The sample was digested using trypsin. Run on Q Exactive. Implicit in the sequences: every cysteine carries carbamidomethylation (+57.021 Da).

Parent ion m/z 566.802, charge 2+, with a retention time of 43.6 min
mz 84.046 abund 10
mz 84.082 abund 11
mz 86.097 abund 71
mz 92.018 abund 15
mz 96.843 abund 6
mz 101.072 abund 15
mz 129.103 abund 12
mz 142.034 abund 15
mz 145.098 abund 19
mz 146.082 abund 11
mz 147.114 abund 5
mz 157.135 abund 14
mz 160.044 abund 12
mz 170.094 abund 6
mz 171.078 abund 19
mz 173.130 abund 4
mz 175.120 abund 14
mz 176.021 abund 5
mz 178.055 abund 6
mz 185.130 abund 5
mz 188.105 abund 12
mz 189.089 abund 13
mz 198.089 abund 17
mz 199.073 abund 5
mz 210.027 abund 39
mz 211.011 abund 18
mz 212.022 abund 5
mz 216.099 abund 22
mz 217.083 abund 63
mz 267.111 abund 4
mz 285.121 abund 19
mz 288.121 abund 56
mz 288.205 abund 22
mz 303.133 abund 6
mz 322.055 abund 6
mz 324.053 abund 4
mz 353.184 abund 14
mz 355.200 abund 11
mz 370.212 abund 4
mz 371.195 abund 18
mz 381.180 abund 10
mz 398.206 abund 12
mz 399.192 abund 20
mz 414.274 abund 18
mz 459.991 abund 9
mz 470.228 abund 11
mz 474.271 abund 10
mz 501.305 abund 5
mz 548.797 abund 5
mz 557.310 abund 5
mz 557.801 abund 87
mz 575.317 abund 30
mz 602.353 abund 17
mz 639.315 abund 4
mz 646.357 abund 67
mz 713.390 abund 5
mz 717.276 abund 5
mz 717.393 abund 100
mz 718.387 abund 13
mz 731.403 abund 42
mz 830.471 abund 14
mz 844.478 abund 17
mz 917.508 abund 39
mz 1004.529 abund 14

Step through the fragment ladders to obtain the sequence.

The precursor, m/z 566.802 with charge state 2+, has neutral mass 1131.589 Da.

Here is the y series, read from the C-terminus and starting from water plus a proton (19.018):
y1 175.120: +156.102 = R
y2 288.205: +113.085 = L/I
y? 474.271: +186.066 = a gap (could be W, or A + D, or E + G, in either order)
y? 575.317: +101.046 = T
y? 646.357: +71.040 = A
y? 717.393: +71.036 = A
y? 830.471: +113.078 = L/I
y? 917.508: +87.037 = S
y? 1004.529: +87.021 = S
Spacing between the final y ion and MH+: 128.07 = Q

Reading the b ions from the N-terminus, with a proton (1.007) as the start:
b2 216.099: +215.092 = a gap (could be N + T, or Q + S, in either order)
b3 303.133: +87.034 = S

Result: QSSLAAT{186.066}LR, incomplete where a mass is shown. Each L may be isoleucine.

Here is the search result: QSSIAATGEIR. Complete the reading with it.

GE weighs 186.064, for the gap of 186.066.
Peptide mass: 1131.588 Da (calculated).

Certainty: secure
Assigned peaks: immonium E-H2O at 84.046 | immonium L/I at 86.097 | a1 at 101.072 | int IA-CO at 157.135 | y1 at 175.120 | int IA at 185.130 | a2 at 188.105 | b2-H2O at 198.089 | b2-NH3 at 199.073 | b2 at 216.099 | b3-H2O at 285.121 | y2 at 288.205 | b3 at 303.133 | b4-H2O at 398.206 | b4-NH3 at 399.192 | b5-NH3 at 470.228 | y4 at 474.271 | y5-H2O at 557.310 | parent-H2O^2 at 557.801 | y5 at 575.317 | y6 at 646.357 | y7 at 717.393 | y8 at 830.471 | y9 at 917.508 | y10 at 1004.529
Probable co-eluting peptide: TDAIETSPAVK, 2+, precursor 566.30. Ions: y1 at 147.114 | b2 at 217.083 | b3 at 288.121 | y4 at 414.274 | y5 at 501.305 | y6 at 602.353 | y7 at 731.403 | y8 at 844.478